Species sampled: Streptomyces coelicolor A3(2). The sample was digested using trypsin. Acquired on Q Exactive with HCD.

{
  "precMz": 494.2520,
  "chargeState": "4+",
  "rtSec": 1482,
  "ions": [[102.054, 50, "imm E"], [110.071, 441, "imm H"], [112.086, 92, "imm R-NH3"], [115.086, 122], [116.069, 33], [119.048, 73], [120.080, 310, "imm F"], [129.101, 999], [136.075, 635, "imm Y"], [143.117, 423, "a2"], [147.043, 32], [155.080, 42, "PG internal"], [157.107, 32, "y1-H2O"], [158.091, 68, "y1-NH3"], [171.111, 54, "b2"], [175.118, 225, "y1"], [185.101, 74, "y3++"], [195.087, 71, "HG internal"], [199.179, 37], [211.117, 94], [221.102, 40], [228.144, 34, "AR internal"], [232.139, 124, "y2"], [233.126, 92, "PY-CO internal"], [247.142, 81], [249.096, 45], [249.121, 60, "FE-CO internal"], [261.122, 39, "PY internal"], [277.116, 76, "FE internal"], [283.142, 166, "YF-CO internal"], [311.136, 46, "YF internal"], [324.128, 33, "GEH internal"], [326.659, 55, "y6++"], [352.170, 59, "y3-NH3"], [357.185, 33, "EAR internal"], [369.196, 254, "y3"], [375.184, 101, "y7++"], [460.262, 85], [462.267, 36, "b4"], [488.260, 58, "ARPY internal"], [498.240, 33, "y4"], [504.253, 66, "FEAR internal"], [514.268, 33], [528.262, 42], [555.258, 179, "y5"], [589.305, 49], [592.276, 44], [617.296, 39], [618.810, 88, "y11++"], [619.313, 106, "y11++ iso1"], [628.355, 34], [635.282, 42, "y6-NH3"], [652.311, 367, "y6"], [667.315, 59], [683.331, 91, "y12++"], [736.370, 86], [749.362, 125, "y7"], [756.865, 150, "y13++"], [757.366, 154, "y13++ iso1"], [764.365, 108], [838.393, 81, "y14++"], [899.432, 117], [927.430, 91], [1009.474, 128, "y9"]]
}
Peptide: AVKYFEARPYPPGEHGR (99%)
Calculated monoisotopic mass: 1972.9908 Da
Mass error: -6.0 ppm
Intensity explained: 70%
Bond coverage: 13 of 16
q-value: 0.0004
Protein: Small ribosomal subunit protein uS4 (rpsD, Q9KXP5)
Precursor neutral mass: 1972.979 Da
Stretches of unproven order: A1-V2, A7-R8, P9-Y10